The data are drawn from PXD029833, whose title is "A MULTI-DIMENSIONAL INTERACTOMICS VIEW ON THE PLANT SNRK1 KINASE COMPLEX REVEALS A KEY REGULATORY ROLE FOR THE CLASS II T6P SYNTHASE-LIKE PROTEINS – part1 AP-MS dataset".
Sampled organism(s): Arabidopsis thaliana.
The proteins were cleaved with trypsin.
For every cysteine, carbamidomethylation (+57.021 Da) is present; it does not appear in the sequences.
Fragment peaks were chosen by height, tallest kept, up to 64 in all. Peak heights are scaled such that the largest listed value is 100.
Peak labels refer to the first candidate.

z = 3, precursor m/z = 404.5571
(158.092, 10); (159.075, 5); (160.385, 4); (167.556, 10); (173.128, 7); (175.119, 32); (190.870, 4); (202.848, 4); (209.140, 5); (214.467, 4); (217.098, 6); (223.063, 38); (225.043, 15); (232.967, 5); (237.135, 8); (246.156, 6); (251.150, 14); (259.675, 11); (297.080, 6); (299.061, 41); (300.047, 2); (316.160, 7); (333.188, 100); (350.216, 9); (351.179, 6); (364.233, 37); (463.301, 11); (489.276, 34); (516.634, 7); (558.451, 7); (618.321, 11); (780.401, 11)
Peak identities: 333.19: y3, 364.23: b3, 489.28: y5, 175.12: y1, 251.15: internal LH, 780.40: b7, 463.30: b4, 618.32: y6, 158.09: y1-NH3, 350.22: internal LHV, 237.14: internal HV, 316.16: y3-NH3, 246.16: y2, 209.14: internal HV-CO, 159.08: internal SA
Best hit: LLHVMEGVSAR, 0.98
Calculated mass: 1210.6492 Da
Share of listed intensity explained: 63%
Bonds covered: 8 of 10
Measured neutral mass: 1210.649 Da
Stretches of unproven order: L1-H3